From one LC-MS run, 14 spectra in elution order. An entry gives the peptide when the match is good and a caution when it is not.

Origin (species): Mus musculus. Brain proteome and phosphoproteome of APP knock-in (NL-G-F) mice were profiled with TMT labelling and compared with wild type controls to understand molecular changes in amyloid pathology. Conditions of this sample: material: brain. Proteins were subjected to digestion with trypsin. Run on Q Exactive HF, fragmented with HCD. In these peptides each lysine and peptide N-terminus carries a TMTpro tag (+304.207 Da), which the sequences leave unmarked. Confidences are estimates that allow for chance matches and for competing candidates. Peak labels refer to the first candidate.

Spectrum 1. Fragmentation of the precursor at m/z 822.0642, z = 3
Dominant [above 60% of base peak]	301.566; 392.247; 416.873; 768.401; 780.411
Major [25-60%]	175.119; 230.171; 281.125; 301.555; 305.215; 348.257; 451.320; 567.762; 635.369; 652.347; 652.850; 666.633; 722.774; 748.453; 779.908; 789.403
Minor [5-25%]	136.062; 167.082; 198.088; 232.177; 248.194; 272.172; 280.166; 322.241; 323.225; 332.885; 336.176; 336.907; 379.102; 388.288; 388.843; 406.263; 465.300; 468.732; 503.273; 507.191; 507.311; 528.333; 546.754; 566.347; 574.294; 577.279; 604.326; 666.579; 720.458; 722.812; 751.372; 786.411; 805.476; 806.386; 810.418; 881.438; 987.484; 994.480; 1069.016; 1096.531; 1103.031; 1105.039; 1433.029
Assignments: y1 (175.119), y5 (574.294), y6^2 (336.176), y7 (768.401), y12^2 (652.347), b1 (392.247), b3 (604.326), b5 (806.386), y7-NH3 (751.372), y15-H3PO4^2 (779.908), cleaved tag (305.215), y12^2 iso1 (652.850), y15-H3PO4^2 iso1 (780.411)
Interpretation: SPDSDS[+79.9663]VSPGPQRPPPSSQR as its M+2 isotope - 70%; or SPDSDSVS[+79.9663]PGPQRPPPSSQR as its M+2 isotope - 20%
The site of the modification is ambiguous.

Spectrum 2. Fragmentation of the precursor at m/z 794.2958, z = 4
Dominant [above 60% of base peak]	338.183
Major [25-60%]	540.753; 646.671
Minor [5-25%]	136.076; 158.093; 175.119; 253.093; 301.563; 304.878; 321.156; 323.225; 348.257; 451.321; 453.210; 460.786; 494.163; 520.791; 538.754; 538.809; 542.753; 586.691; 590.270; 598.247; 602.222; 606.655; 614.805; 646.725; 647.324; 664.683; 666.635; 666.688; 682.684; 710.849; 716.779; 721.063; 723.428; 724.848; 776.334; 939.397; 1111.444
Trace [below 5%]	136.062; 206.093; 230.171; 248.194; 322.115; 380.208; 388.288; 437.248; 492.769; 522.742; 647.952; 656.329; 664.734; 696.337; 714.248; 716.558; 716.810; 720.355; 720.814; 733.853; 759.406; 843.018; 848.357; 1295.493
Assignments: y1 (175.119), y2 (338.183), y3 (453.210), y4 (590.270), y6 (776.334), y7 (939.397), y9 (1111.444), y1-NH3 (158.093), y2-NH3 (321.156), y11-H3PO4 (1295.493), y12-H3PO4^2 (716.779), b4-H3PO4 (759.406), b4-H3PO4^2 (380.208), Imm-Y (136.076)
Interpretation: RNS[+79.9663]DRS[+79.9663]EDGYHS[+79.9663]DGDYGEHDYR - 50%; or RNS[+79.9663]DRSEDGY[+79.9663]HS[+79.9663]DGDYGEHDYR - 35%
The site of the modification is ambiguous.

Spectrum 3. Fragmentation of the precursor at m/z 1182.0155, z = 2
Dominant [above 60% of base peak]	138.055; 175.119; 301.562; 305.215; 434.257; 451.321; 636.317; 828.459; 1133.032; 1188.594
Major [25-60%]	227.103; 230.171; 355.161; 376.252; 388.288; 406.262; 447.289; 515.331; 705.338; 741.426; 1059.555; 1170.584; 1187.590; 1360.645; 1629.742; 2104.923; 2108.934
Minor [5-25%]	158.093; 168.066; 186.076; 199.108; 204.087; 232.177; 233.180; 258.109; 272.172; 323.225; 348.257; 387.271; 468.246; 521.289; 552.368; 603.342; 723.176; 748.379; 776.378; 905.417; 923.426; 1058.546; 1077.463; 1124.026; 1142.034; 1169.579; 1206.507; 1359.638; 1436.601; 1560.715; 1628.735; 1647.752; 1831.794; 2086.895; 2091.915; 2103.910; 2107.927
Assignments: y1 (175.119), y3 (387.271), y4 (515.331), y6 (741.426), y7 (828.459), y9 (1058.546), y10 (1187.590), y12 (1359.638), b1 (434.257), b2 (521.289), b3 (636.317), y1-NH3 (158.093), y10-H2O (1169.579), y15-H3PO4 (1628.735), b4-H3PO4 (705.338), b5-H3PO4 (776.378), b6-H3PO4 (905.417), b8-H3PO4 (1077.463), b9-H3PO4 (1206.507), b11-H3PO4 (1436.601), a1 (406.262), int AEG (258.109), int PEQ (355.161), int PEQL (468.246), cleaved tag (305.215), y9 iso1 (1059.555), y10-H2O iso1 (1170.584), y10 iso1 (1188.594), y12 iso1 (1360.645), y15-H3PO4 iso1 (1629.742)
Interpretation: ESDS[+79.9663]AEGDETESPEQLVR as its M+1 isotope - 99%

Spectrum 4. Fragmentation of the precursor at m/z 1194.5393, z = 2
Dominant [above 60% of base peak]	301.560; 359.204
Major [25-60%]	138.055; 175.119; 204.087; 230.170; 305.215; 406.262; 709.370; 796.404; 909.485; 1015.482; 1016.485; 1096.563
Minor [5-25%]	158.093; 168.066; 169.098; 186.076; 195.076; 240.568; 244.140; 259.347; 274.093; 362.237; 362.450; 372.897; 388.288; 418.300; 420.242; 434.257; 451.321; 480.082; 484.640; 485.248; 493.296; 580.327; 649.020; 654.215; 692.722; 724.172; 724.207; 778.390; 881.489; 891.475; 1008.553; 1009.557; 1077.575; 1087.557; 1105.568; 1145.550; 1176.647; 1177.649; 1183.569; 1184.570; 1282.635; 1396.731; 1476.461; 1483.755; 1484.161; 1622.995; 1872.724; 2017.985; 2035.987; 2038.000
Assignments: y1 (175.119), y3 (359.204), b1 (406.262), b2 (493.296), b3 (580.327), b4 (709.370), b5 (796.404), b6 (909.485), b7 (1008.553), y1-NH3 (158.093), y2-H2O (244.140), y5-H3PO4 (485.248), y11-H3PO4 (1015.482), b5-H2O (778.390), b6-H2O (891.475), b8-H3PO4 (1077.575), b9-H3PO4 (1176.647), a6 (881.489), cleaved tag (305.215), b7 iso1 (1009.557), y11-H3PO4 iso1 (1016.485), b9-H3PO4 iso1 (1177.649)
Interpretation: TSSESIVS[+79.9663]VPASSTSGS[+79.9663]PSR as its M+1 isotope - 90%

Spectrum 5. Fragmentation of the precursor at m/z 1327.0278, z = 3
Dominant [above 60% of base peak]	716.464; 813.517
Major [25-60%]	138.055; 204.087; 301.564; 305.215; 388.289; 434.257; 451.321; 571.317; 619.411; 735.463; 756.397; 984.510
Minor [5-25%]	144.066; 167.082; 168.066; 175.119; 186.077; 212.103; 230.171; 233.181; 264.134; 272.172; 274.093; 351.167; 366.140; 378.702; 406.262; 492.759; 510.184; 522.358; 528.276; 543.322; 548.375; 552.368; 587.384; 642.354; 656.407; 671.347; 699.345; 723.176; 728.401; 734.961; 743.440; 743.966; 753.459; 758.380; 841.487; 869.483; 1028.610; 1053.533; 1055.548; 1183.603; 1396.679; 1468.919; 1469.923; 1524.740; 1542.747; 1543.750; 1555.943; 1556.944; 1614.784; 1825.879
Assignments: y1 (451.321), y2 (522.358), y3 (619.411), y4 (716.464), y5 (813.517), b1 (434.257), b2 (571.317), b3 (642.354), b4 (756.397), b4^2 (378.702), b5 (869.483), b6 (984.510), b6^2 (492.759), b7 (1055.548), b7^2 (528.276), b8 (1183.603), b12 (1542.747), y9-H3PO4 (1468.919), y9-H3PO4^2 (734.961), y10-H3PO4 (1555.943), b11-H2O (1396.679), b12-H2O (1524.740), a1 (406.262), a2 (543.322), a4 (728.401), a5 (841.487), int PN (212.103), int PGK (587.384), cleaved tag (305.215), y9-H3PO4^2 iso1 (735.463), y9-H3PO4 iso1 (1469.923), b12 iso1 (1543.750), y10-H3PO4 iso1 (1556.944)
Interpretation: EHANIDAQSGSQAPNPSTTISPGKS[+79.9663]PPPAK as its M+2 isotope - 90%

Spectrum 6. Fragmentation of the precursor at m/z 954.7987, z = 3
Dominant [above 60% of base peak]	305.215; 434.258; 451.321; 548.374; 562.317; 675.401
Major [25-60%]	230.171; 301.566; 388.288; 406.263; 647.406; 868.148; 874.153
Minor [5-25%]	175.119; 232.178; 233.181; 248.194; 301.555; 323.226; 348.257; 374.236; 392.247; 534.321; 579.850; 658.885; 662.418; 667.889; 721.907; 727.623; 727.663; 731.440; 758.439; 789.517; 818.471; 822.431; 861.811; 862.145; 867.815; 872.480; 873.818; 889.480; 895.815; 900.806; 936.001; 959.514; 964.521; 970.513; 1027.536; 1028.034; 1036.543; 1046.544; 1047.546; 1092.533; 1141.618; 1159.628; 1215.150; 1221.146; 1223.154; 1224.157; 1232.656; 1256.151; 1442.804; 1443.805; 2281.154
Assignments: y1 (451.321), y2 (548.374), y3 (662.418), b1 (434.258), b2 (562.317), b3 (675.401), b4 (822.431), y4-H3PO4 (731.440), y8-H3PO4^2 (579.850), y10-H3PO4^2 (658.885), b4-CH4SO (758.439), b5-CH4SO (872.480), b7-H3PO4 (1092.533), a1 (406.263), a2 (534.321), a3 (647.406), cleaved tag (305.215)
Interpretation: EQLM[+15.9949]NS[+79.9663]SLGSGTASLRS[+79.9663]NPK as its M+1 isotope - 45%; or EQLM[+15.9949]NSS[+79.9663]LGSGTASLRS[+79.9663]NPK as its M+1 isotope - 25%; or EQLM[+15.9949]NSSLGS[+79.9663]GTASLRS[+79.9663]NPK as its M+1 isotope - 10%; or EQLM[+15.9949]NS[+79.9663]SLGSGTAS[+79.9663]LRSNPK as its M+1 isotope - 5%
The site of the modification is ambiguous.

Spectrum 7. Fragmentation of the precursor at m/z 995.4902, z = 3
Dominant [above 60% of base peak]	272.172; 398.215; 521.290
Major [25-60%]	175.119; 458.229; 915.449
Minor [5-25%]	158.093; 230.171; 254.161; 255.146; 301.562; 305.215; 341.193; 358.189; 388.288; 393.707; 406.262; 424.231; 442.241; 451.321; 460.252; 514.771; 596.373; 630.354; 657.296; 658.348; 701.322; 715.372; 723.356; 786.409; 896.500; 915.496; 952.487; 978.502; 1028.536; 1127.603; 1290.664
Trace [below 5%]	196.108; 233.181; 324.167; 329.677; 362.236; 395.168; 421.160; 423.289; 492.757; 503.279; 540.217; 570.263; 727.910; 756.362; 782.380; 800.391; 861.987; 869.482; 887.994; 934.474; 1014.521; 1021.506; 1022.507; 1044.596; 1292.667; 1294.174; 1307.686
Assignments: y1 (175.119), y2 (272.172), y4 (540.217), b1 (406.262), b2 (521.290), b3 (658.348), b3^2 (329.677), b4 (715.372), b4^2 (358.189), b5 (786.409), b5^2 (393.707), b6 (915.449), b6^2 (458.229), b7 (1028.536), b7^2 (514.771), b8 (1127.603), b9 (1290.664), b10^2 (861.987), y1-NH3 (158.093), y2-H2O (254.161), y2-NH3 (255.146), y3-H3PO4 (341.193), y3-H2O (421.160), y4-H3PO4 (442.241), y7-H3PO4 (701.322), y8-H3PO4 (800.391), b2-H2O (503.279), b11-H3PO4^2 (896.500), a3 (630.354), int HGAE (395.168), int YK (596.373), cleaved tag (305.215)
Interpretation: TDHGAEIVYKS[+79.9663]PVVSGDTS[+79.9663]PR as its M+1 isotope - 98%

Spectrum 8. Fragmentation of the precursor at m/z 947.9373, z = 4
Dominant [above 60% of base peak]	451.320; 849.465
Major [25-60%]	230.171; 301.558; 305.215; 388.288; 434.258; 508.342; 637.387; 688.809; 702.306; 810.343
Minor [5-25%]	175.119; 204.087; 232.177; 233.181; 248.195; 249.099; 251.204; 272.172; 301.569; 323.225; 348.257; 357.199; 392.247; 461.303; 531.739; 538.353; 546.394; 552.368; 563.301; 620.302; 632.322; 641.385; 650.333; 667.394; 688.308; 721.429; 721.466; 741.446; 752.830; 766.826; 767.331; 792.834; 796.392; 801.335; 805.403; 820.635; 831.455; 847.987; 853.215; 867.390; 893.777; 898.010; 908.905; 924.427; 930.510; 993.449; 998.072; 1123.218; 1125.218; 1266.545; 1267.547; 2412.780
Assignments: y1 (451.320), y2 (508.342), y3 (637.387), y5 (849.465), y6^2 (641.385), y8^2 (741.446), b1 (434.258), b2 (563.301), b3 (650.333), y5-H2O (831.455), b3-H2O (632.322), b5-H2O (924.427), cleaved tag (305.215)
Interpretation: EESYES[+79.9663]S[+79.9663]GEHESLTM[+15.9949]ESLKPDEGK as its M+2 isotope - 10%; or EES[+79.9663]YES[+79.9663]SGEHESLTM[+15.9949]ESLKPDEGK as its M+2 isotope - 10%; or EES[+79.9663]YESS[+79.9663]GEHESLTM[+15.9949]ESLKPDEGK as its M+2 isotope - 10%; or EESYES[+79.9663]SGEHES[+79.9663]LTM[+15.9949]ESLKPDEGK as its M+2 isotope - 5%
The site of the modification is ambiguous.

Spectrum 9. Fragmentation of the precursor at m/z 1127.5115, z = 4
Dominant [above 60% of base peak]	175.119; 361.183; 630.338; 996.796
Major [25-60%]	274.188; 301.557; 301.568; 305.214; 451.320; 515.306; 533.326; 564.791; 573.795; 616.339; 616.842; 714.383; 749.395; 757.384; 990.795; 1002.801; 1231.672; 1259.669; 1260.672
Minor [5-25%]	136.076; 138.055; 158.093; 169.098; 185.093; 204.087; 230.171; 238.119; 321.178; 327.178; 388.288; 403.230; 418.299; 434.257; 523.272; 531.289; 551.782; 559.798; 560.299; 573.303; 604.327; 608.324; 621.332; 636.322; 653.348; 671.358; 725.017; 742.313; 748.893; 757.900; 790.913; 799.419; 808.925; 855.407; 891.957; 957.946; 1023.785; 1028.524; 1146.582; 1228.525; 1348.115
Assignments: y1 (175.119), y4 (515.306), b7^2 (523.272), b8 (1146.582), b8^2 (573.795), b9 (1259.669), b9^2 (630.338), b11^2 (714.383), b12^2 (757.900), y1-NH3 (158.093), y6-H3PO4 (671.358), b8-H2O^2 (564.791), b9-H2O^2 (621.332), b12-H2O^2 (748.893), b13-H3PO4^2 (799.419), a9 (1231.672), Imm-Y (136.076), cleaved tag (305.214), b12-H2O^2 iso1 (749.395), b9 iso1 (1260.672)
Interpretation: SRGEHSSTLPAST[+79.9663]PSYTSGTSPTSLSSLEEDSDS[+79.9663]SPSRR as its M+2 isotope - 20%; or SRGEHSSTLPASTPSYTSGTS[+79.9663]PTSLSSLEEDSDSS[+79.9663]PSRR as its M+2 isotope - 10%; or SRGEHSSTLPAST[+79.9663]PSYTSGTS[+79.9663]PTSLSSLEEDSDSSPSRR as its M+2 isotope - 5%; or SRGEHSSTLPAS[+79.9663]TPSYTSGTSPTSLSSLEEDSDS[+79.9663]SPSRR as its M+2 isotope - 5%
The site of the modification is ambiguous.

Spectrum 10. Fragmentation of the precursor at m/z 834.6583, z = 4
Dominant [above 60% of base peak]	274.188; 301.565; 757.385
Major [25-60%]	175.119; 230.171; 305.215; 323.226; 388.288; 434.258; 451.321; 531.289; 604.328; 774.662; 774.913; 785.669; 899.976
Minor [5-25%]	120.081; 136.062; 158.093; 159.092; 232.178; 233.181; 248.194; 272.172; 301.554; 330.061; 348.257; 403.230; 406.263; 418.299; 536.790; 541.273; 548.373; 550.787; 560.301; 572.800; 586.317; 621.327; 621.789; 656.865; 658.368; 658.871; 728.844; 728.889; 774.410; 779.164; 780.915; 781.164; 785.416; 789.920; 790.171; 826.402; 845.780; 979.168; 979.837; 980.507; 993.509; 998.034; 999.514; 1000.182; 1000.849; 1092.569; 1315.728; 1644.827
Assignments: y1 (175.119), y2 (274.188), y3 (403.230), y4 (531.289), y6 (757.385), b1 (434.258), b8^2 (621.789), y1-NH3 (158.093), y7-H3PO4 (826.402), y9-H3PO4 (1315.728), y9-H3PO4^2 (658.368), y13-H3PO4^2 (899.976), y15-H3PO4^2 (998.034), b3-H3PO4 (604.328), b8-H3PO4^2 (572.800), b9-H3PO4^2 (621.327), a1 (406.263), int PTRGE (541.273), Imm-W (159.092), cleaved tag (305.215), y9-H3PO4^2 iso1 (658.871)
Interpretation: ETS[+79.9663]PTRGEPVPAWEGKS[+79.9663]PEQEVR as its M+1 isotope - 75%; or ET[+79.9663]SPTRGEPVPAWEGKS[+79.9663]PEQEVR as its M+1 isotope - 15%
The site of the modification is ambiguous.

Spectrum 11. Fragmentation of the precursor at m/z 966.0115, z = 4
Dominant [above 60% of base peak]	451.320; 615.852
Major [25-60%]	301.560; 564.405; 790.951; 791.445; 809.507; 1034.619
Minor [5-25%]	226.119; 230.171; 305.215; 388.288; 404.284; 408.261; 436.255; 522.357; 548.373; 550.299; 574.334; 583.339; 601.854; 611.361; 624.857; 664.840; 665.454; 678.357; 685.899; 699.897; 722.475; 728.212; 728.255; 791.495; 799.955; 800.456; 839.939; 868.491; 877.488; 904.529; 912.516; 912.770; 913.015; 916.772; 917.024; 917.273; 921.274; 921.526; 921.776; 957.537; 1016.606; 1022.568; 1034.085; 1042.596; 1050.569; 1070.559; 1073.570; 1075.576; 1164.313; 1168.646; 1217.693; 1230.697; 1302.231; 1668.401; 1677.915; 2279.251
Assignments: y1 (451.320), y2 (564.405), y3 (665.454), y4 (722.475), y5 (809.507), y7 (1034.619), y16^2 (1042.596), b1 (436.255), b2 (550.299), b3 (678.357), b4 (791.445), b5 (904.529), b7^2 (574.334), b8^2 (664.840), y5-H2O (791.495), y7-H2O (1016.606), y14-NH3^2 (921.526), y16-NH3^2 (1034.085), y20-H3PO4^2 (1217.693), b8-H3PO4 (1230.697), b8-H3PO4^2 (615.852), b10-H3PO4^2 (699.897), b12-H3PO4^2 (839.939), a1 (408.261), int PQ (226.119), cleaved tag (305.215)
Interpretation: MNQLLSRT[+79.9663]PALS[+79.9663]PQRPLTTQQPQSGTLK as its M+1 isotope - 95%

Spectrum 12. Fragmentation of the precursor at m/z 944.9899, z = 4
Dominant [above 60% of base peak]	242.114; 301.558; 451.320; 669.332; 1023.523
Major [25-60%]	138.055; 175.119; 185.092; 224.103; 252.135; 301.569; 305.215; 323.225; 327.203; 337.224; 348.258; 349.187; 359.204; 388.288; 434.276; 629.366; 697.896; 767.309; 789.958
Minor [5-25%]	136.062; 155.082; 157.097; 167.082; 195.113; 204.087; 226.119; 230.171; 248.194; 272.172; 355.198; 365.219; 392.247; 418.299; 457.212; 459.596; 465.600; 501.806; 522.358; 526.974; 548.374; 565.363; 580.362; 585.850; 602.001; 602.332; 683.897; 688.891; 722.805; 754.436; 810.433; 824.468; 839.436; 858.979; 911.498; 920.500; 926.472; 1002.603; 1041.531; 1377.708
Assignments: y1 (175.119), y3 (359.204), y7 (767.309), b6 (1002.603), b6^2 (501.806), b8^2 (585.850), b9^2 (629.366), b10^2 (697.896), b10^3 (465.600), b11^2 (754.436), b12^2 (789.958), b12^3 (526.974), b15^2 (920.500), y7-H3PO4 (669.332), y9-H3PO4 (839.436), y10-H3PO4 (926.472), y11-H3PO4 (1023.523), y15-H3PO4 (1377.708), b10-H2O^2 (688.891), b13-H2O^2 (824.468), b15-H2O^2 (911.498), int PSG-H2O (224.103), int PSG (242.114), int PPG (252.135), int PPPG (349.187), int GLPS (355.198), int PPGL (365.219), cleaved tag (305.215)
Interpretation: RLNNLSPASHLASSSPPPGLPSGLPSGLPSGS[+79.9663]PSR as its M+1 isotope - 75%; or RLNNLSPASHLASSSPPPGLPSGLPSGLPS[+79.9663]GSPSR as its M+1 isotope - 10%
The site of the modification is ambiguous.

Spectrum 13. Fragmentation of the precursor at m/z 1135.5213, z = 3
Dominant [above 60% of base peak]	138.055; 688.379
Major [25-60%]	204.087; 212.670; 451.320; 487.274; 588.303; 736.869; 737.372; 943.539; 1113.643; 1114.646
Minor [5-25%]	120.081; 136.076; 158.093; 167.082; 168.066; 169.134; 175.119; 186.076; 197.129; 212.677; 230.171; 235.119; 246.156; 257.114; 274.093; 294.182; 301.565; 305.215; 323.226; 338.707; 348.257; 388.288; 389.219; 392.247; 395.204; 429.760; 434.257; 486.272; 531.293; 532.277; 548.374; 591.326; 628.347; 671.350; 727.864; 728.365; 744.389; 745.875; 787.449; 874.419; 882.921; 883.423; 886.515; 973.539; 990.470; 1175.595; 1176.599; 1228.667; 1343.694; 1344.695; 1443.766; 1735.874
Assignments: y1 (175.119), y3 (395.204), y5 (591.326), y6 (688.379), y7 (787.449), y8 (886.515), y9 (943.539), y11 (1113.643), y12 (1228.667), y13 (1343.694), b1 (392.247), b3^2 (338.707), y1-NH3 (158.093), y6-NH3 (671.350), b5-H3PO4^2 (429.760), b6-H3PO4 (973.539), b6-H3PO4^2 (487.274), b8-H3PO4 (1175.595), b8-H3PO4^2 (588.303), b11-H3PO4^2 (745.875), int VPP (294.182), Imm-Y (136.076), cleaved tag (305.215), y11 iso1 (1114.646), b8-H3PO4 iso1 (1176.599), y13 iso1 (1344.695)
Interpretation: SQRIS[+79.9663]DSDISDY[+79.9663]EVDDGIGVVPPVGYR as its M+2 isotope - 95%

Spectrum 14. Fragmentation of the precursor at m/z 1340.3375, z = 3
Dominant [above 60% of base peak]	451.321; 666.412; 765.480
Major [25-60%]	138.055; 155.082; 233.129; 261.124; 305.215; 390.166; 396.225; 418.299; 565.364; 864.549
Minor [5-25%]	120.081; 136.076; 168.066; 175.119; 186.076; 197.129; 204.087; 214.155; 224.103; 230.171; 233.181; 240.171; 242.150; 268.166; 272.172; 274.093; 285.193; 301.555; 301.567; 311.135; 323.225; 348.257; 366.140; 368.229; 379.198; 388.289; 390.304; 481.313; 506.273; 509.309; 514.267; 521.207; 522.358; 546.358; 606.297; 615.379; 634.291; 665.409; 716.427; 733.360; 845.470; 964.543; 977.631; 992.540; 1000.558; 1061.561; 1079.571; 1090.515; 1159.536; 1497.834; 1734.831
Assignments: y1 (451.321), y2 (565.364), y3 (666.412), y4 (765.480), y5 (864.549), y6 (977.631), y10 (1497.834), b1 (418.299), b2 (546.358), b6 (1090.515), b3-H3PO4 (615.379), b4-H3PO4 (716.427), b5-H3PO4 (845.470), b6-H3PO4 (992.540), b7-H3PO4 (1079.571), b7-H2O (1159.536), a1 (390.304), int PG (155.082), int LQ-CO (214.155), int YP-CO (233.129), int LQ (242.150), int YP (261.124), int PGL (268.166), int PYE (390.166), int PGLQ (396.225), int PGLQI (509.309), int PYEM (521.207), int PYEML (634.291), int PYEMLV (733.360), Imm-F (120.081), Imm-Y (136.076), cleaved tag (305.215)
Interpretation: LQS[+79.9663]TEFSPSGSEAGSPGLQIYPYEMLVVTNK as its M+1 isotope - 35%; or LQS[+79.9663]TEFSPSGSEAGSPGLQ[+0.9840]IYPYEMLVVTNK - 30%; or LQST[+79.9663]EFSPSGSEAGSPGLQIYPYEMLVVTNK as its M+1 isotope - 20%